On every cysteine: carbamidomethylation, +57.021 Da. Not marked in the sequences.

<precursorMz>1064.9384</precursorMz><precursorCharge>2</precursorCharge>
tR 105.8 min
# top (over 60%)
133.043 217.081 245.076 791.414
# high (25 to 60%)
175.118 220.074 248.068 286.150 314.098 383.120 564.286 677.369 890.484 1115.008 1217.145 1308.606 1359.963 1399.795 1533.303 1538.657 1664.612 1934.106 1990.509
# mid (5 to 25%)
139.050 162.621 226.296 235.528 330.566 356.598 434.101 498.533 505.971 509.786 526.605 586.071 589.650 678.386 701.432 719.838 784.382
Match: DECSVDDGSCNVNINFQR [90%]
Molecular formula: C83H129N27O35S2 | Monoisotopic mass: 2127.8586 Da | Share of listed intensity explained: 42% | Bond coverage: 8 of 17 | Taxon: Mytilus galloprovincialis | Precursor neutral mass: 2127.862 Da | Specificity: one end was not made by the enzyme | Residues the ladder does not order: D1-E2, C3-V5, G8-N11, N15-Q17
Peak assignments:
175.118  y(1)
564.286  y(4)
677.369  y(5)
791.414  y(6)
890.484  y(7)
1308.606  y(11)
1538.657  y(13)
245.076  b(2)
286.150  y(2)-NH3
217.081  a(2)
133.043  Imm-C(cam)

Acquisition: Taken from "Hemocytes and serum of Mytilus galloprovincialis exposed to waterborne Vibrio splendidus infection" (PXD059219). Biological source: Mytilus galloprovincialis. The sample: run type: fraction series; material: hemocytes; tmt mix: 5 control and 5 Vibrio splendidus infected pools; fraction: high pH fraction 1. The peptides come from proteins digested with trypsin. The mass spectrometer used for acquisition was LTQ Orbitrap Elite.